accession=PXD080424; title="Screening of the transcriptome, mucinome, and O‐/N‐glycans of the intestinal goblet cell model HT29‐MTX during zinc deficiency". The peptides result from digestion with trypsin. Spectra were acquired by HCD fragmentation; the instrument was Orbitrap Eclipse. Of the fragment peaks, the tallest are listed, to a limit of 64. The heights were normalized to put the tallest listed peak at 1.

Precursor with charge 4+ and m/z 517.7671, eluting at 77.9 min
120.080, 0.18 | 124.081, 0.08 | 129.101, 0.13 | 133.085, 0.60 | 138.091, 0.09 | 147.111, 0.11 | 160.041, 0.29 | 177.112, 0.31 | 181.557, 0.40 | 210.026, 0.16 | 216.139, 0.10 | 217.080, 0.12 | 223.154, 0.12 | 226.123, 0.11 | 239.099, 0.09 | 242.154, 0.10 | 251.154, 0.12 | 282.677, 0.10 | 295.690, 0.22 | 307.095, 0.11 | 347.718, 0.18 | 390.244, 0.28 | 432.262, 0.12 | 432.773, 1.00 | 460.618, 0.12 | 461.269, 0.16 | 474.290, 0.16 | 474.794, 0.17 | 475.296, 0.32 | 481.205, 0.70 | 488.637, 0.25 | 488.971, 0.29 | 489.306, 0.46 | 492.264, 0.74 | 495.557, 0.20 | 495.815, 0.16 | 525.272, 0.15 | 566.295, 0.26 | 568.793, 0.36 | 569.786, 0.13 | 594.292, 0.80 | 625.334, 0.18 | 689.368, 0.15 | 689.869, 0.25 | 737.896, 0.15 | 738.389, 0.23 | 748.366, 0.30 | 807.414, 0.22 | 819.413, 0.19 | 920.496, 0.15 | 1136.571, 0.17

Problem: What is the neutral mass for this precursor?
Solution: With 1.00728 as the proton mass, (m/z − 1.00728) × 4 = 2067.039 Da.

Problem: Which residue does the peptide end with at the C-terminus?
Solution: Lysine (K)

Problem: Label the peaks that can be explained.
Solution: y1-H2O at 129.101, y1 at 147.111, a2 at 223.154, b2 at 251.154, b4 at 481.205, y4 at 492.264, y9++ at 525.272, a5 at 566.295, y10++ at 568.793, b5 at 594.292, y11++ at 625.334, y13++ at 689.368, y13++ iso1 at 689.869, y14++ at 737.896, b7 at 748.366, y7 at 807.414, b8 at 819.413, y8 at 920.496, y10 at 1136.571

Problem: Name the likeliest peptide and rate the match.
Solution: {"HLDDLPGALSELSDLHAHK": 0.99}

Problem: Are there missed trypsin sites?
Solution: No missed sites.